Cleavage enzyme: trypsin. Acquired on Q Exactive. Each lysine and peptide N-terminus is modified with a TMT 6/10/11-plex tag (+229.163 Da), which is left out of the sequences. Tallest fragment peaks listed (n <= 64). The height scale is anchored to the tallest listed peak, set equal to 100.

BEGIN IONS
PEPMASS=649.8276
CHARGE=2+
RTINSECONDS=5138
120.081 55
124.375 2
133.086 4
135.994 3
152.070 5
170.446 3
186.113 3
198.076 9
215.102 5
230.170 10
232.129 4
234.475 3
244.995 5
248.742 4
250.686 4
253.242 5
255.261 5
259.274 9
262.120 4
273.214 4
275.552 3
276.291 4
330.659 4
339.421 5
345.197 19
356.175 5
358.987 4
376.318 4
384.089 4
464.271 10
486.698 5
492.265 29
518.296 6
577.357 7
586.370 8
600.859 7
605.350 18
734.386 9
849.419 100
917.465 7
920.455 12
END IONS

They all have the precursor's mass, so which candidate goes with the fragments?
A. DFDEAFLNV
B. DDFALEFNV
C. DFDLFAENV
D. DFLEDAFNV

D: DFLEDAFNV.

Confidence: 99%
Fragment matches: 849.419: b5; 120.081: Imm-F; 492.265: b2; 345.197: b1; 605.350: b3; 920.455: b6; 464.271: a2; 230.170: whole tag; 734.386: b4; 577.357: a3; 215.102: y2-NH3; 262.120: internal-FN; 232.129: y2